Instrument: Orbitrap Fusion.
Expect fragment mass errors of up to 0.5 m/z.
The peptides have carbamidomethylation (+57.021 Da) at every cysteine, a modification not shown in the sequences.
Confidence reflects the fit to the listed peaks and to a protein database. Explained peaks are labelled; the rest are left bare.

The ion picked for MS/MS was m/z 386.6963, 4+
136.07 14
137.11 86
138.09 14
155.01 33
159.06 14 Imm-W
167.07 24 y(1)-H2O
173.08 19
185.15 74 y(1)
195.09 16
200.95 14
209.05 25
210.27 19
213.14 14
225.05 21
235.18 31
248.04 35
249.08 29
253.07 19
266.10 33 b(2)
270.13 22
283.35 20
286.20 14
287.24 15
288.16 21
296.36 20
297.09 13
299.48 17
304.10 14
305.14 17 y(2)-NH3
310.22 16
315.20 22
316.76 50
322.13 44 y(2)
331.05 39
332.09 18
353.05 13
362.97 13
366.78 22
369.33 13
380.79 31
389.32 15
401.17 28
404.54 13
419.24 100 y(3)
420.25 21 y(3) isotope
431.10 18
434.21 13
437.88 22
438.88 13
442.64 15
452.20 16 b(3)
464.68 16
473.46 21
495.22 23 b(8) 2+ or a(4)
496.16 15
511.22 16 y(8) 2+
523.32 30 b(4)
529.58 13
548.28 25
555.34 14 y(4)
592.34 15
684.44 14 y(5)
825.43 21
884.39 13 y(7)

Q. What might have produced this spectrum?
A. {"HQWAHAEEK(+8.01)PHR(+10.01)": "99%"}

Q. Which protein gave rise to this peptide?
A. Zinc finger protein 316 (ZNF316, A6NFI3), residues 821 to 832.